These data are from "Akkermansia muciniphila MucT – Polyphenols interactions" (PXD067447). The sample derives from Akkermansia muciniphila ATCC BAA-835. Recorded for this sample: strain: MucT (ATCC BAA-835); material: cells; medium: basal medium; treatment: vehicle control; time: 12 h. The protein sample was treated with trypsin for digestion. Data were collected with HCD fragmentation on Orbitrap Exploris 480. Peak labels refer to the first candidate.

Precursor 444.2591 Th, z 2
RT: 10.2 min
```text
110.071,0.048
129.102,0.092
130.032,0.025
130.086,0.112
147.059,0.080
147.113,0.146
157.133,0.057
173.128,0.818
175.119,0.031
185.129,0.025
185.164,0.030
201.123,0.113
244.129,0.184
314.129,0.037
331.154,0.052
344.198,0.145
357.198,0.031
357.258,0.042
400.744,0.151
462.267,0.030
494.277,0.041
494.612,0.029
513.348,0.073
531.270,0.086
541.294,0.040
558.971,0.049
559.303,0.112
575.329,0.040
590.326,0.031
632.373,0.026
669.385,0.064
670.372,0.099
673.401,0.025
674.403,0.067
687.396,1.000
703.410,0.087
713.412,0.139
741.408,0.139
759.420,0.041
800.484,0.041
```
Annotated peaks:
| m/z | ion |
|---|---|
| 129.102 | y1-H2O |
| 130.086 | y1-NH3 |
| 147.113 | y1 |
| 173.128 | a2 |
| 201.123 | b2 |
| 331.154 | int. C[Propionamide]R |
| 344.198 | y5++ |
| 400.744 | y6++ |
| 513.348 | y4 |
| 531.270 | b4 |
| 541.294 | int. LC[Propionamide]RP |
| 670.372 | y5-NH3 |
| 687.396 | y5 |
| 713.412 | a6 |
| 741.408 | b6 |
| 800.484 | y6 |
Proposed peptides:
- SLC[Propionamide]RPLK 0.90
Chemical formula: C38H70N12O10S
Calculated monoisotopic mass: 886.5059 Da
Mass error: -2.5 ppm
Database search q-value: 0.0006
Source protein: Large ribosomal subunit protein uL2 (rplB, B2UMT7)
Position in protein: 32-38
Observed mass: 886.504 Da